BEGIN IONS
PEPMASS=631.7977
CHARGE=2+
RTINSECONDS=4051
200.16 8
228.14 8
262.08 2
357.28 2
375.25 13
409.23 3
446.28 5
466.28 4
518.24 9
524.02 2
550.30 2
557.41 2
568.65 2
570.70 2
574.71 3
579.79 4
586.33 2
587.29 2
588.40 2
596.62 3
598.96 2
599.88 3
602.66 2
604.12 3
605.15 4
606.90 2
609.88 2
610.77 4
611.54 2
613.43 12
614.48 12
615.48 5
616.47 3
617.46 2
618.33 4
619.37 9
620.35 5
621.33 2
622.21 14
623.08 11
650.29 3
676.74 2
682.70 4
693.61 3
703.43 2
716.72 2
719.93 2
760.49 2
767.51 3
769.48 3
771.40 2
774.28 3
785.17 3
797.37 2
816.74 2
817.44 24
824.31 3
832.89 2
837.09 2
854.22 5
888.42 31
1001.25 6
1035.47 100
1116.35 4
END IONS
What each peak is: [(262.08, "y2"), (409.23, "y3"), (466.28, "y4"), (613.43, "y5"), (760.49, "y6"), (817.44, "y7"), (888.42, "y8"), (1035.47, "y9"), (518.24, "y9 2+"), (228.14, "b2"), (375.25, "b3"), (446.28, "b4"), (650.29, "b6"), (797.37, "b7"), (200.16, "a2")]
Matches:
- NIFAGM(+15.99)FGFDK, 99%
Modifications: oxidation on M6
Monoisotopic mass: 1261.5801 Da
Precursor error: +0.6 ppm
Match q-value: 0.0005
Neutral mass: 1261.581 Da
Stretches of unproven order: N1-I2, D10-K11

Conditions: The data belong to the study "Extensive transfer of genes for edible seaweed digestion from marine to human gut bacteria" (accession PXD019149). The origin of the sample is Bacteroides thetaiotaomicron. Bacteroides thetaiotaomicron strain 3731 was grown on seaweed-derived carrageenan or galactose as the sole carbon source, in triplicate. Soluble, secreted and membrane proteomes were enriched and analysed by LC-MS/MS to find proteins used in seaweed polysaccharide degradation. Conditions of this sample: strain: 3731. Proteins were cut into peptides with trypsin. The mass spectrometer used was LTQ Orbitrap Classic, with CID as the fragmentation method. The fragment scans are low resolution (about ±0.5 m/z).